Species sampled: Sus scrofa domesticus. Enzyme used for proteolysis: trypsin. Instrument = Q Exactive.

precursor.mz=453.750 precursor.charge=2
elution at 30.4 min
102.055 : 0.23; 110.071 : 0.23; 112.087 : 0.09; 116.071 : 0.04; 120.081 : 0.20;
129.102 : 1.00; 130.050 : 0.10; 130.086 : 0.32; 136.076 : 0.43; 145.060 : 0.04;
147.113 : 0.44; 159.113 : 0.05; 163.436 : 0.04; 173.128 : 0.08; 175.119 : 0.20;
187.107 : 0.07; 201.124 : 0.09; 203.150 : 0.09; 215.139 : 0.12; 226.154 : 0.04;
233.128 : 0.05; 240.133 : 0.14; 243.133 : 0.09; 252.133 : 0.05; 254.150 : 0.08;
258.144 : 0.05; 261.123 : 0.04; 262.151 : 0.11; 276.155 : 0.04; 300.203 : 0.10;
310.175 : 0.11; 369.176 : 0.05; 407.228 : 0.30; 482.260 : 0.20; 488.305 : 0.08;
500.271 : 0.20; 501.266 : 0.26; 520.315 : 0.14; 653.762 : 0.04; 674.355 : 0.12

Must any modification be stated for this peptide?
Yes, it bears acetylation on the N-terminus.

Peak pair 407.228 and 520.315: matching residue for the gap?
The residue mass of leucine or isoleucine (L/I) is 113.084, which matches the gap of 113.087.

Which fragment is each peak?
y1 147.113 | y2 310.175 | y3 407.228 | y4 520.315 | b1 130.050 | b4 500.271 | y1-H2O 129.102 | y1-NH3 130.086 | b3-H2O 369.176 | b4-H2O 482.260 | a1 102.055 | internal-PY-CO 233.128 | internal-EK-H2O 240.133 | internal-EK 258.144 | internal-PY 261.123 | imm(Y) 136.076

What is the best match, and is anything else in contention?
(ac)-SEKLPYK - very strong, 99%

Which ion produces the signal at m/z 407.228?
Identity of m/z 407.228: y3 - the last 3 residues (PYK), charge 1+.

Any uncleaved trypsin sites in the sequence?
After K3; 1 in total.

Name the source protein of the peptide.
Adenosylhomocysteinase (AHCY, Q710C4), residues 2 to 8; the same sequence is also encoded elsewhere (other genes: 2).

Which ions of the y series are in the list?
y1, y2, y3 and y4.